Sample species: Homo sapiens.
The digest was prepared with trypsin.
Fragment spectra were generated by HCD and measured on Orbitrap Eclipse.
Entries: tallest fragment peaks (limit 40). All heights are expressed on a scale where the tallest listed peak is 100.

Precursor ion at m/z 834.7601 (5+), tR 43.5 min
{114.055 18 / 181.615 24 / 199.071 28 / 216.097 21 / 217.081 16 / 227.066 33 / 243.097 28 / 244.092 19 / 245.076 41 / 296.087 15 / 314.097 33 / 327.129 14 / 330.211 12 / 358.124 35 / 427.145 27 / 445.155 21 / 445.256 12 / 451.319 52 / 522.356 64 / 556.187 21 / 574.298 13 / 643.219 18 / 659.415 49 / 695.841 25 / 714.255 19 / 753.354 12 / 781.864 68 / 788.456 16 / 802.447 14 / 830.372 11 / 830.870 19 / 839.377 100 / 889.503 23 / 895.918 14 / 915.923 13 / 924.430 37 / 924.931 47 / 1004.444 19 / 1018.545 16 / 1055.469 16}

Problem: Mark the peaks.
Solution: 451.32 is y1, 522.36 is y2, 659.42 is y3, 330.21 is y3²⁺, 788.46 is y4, 889.50 is y5, 445.26 is y5²⁺, 1018.55 is y6, 574.30 is y7²⁺, 695.84 is y9²⁺, 753.35 is y10²⁺, 781.86 is y11²⁺, 839.38 is y12²⁺, 895.92 is y13²⁺, 924.43 is y14²⁺, 1004.44 is y15²⁺, 114.06 is b1, 243.10 is b2, 358.12 is b3, 445.16 is b4, 830.37 is y12-H2O²⁺, 830.87 is y12-NH3²⁺, 915.92 is y14-NH3²⁺, 427.15 is b4-H2O, 556.19 is b5-H2O, 643.22 is b6-H2O, 714.26 is b7-H2O, 199.07 is internal-SE-H2O, 216.10 is internal-SQ, 217.08 is internal-SE, 227.07 is internal-ED-H2O, 244.09 is internal-DQ, 245.08 is internal-ED, 924.93 is y14²⁺ isotope

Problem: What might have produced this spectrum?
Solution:
1) [+42.0106]-AEDSESAASQQSLELDDQDTC[+57.0215]GIDGDNEEETEHAK[+304.2071] 99%

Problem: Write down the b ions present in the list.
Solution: b1, b2, b3 and b4.